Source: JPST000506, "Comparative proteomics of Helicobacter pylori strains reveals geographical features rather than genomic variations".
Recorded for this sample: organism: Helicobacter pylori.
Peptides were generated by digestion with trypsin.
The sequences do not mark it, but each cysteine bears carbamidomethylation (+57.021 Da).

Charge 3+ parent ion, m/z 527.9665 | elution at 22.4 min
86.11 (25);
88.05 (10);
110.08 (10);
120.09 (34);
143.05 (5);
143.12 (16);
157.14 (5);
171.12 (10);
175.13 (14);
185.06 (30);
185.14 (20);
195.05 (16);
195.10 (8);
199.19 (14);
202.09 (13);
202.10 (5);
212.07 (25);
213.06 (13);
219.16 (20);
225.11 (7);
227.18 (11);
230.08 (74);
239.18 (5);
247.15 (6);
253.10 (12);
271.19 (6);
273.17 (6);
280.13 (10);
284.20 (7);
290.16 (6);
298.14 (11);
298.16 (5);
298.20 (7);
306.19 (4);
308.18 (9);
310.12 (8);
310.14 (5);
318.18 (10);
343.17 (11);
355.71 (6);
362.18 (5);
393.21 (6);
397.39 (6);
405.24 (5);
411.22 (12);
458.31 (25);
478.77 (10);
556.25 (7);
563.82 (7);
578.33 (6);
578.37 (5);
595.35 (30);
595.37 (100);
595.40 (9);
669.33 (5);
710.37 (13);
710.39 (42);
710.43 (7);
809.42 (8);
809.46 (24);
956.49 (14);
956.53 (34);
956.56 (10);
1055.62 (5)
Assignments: 458.31 is y4, 595.37 is y5, 710.39 is y6, 809.46 is y7, 405.24 is y7 2+, 956.53 is y8, 478.77 is y8 2+, 1055.62 is y9, 563.82 is y10 2+, 343.17 is b3, 578.33 is y5-NH3, 202.09 is a2, 310.12 is internal DHG, 318.18 is internal AVF
Peptide call: DNLIAVFVDHGLLR
Reliability: 99%
Calculated monoisotopic mass: 1580.8675 Da
Mass error: +6.4 ppm
Order taken from the database: D1-L3, G11-R14